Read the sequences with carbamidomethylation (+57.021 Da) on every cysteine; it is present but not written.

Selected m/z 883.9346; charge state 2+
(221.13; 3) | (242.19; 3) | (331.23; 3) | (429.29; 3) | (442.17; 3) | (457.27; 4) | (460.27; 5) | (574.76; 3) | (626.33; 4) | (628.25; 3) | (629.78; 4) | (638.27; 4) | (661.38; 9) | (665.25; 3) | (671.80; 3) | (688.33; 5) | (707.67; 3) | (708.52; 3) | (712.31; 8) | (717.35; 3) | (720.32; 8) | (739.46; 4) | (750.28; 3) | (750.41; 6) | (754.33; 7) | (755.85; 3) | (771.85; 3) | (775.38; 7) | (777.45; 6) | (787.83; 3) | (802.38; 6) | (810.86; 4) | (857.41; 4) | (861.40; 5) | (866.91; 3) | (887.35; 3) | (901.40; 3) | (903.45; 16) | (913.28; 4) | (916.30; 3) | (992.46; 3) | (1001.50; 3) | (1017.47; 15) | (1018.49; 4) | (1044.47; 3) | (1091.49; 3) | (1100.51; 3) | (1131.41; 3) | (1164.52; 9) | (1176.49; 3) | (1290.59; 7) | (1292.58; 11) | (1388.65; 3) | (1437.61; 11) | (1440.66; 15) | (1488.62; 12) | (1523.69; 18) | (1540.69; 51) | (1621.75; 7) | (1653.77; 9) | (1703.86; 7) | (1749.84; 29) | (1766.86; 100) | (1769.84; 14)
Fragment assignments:
242.19 y2-H2O
331.23 y3
457.27 b4-H2O
460.27 y4
688.33 y12-CH4SO(2+)
720.32 y12(2+)
903.45 y8
1164.52 y10
1292.58 y11
1540.69 y13
1653.77 y14
1766.86 precursor
First choice: IITFQM[+15.9949]NQNSNEALK 99%
Molecular formula: C75H123N21O26S; Precursor mass error: -6.9 ppm; Cleavages seen: 8 of 14; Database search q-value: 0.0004; Order taken from the database: M6-N7, Q8-N11, A13-K15

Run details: Peptides were generated by digestion with trypsin. Mass spectrometer: timsTOF Pro.